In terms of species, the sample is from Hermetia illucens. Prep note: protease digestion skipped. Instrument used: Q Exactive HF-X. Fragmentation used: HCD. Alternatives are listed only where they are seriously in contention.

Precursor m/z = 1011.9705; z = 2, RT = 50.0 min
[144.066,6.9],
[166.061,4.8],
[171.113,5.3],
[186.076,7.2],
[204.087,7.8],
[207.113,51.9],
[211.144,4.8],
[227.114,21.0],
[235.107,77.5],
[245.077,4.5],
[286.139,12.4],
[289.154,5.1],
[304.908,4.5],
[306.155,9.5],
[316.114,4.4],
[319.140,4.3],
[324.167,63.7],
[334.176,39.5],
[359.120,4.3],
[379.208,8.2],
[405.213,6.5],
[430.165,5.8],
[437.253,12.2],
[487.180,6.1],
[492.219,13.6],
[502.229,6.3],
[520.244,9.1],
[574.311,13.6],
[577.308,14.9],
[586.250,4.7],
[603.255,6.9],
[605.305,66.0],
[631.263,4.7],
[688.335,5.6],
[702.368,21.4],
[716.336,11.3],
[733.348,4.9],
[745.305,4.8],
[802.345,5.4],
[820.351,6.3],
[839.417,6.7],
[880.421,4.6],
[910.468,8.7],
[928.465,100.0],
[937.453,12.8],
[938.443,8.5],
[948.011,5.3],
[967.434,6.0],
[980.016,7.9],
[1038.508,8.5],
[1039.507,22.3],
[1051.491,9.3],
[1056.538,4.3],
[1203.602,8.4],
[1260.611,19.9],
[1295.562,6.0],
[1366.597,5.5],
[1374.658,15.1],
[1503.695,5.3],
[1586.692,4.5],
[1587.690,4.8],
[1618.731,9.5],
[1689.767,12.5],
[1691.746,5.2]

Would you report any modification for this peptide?
Nope.

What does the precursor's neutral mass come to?
Take the m/z, subtract 1.00728, multiply what remains by 2, and you get 2021.926 Da.

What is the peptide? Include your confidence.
{"SFVADENGFQPEGAHLPHA": "confident"}

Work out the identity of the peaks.
928.465 y9
235.107 b2
605.305 PEGAHL internal
324.167 y3
207.113 a2
334.176 b3
1039.507 y10-NH3
702.368 y7
227.114 y2
1260.611 y12
1374.658 y13
492.219 PEGAH internal
574.311 y5
1689.767 y16
286.139 VAD internal
437.253 y4
306.155 y3-H2O
1618.731 y15
520.244 b5
910.468 y9-H2O
1038.508 y10-H2O
1203.602 y11
379.208 GAHL internal
405.213 b4
502.229 b5-H2O
820.351 b8
967.434 b9
802.345 b8-H2O
1503.695 y14
171.113 VA internal
745.305 b7-H2O
1587.690 b15 isotope
211.144 LP internal
631.263 b6-H2O
245.077 DE internal
1586.692 b15
316.114 ADE internal
359.120 DEN internal
1056.538 y10
319.140 NGF internal

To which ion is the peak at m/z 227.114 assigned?
That peak, m/z 227.114, is y2: the last 2 residues (HA), charge 1+.

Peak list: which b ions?
b2, b3, b4, b5, b8, b9 and b15.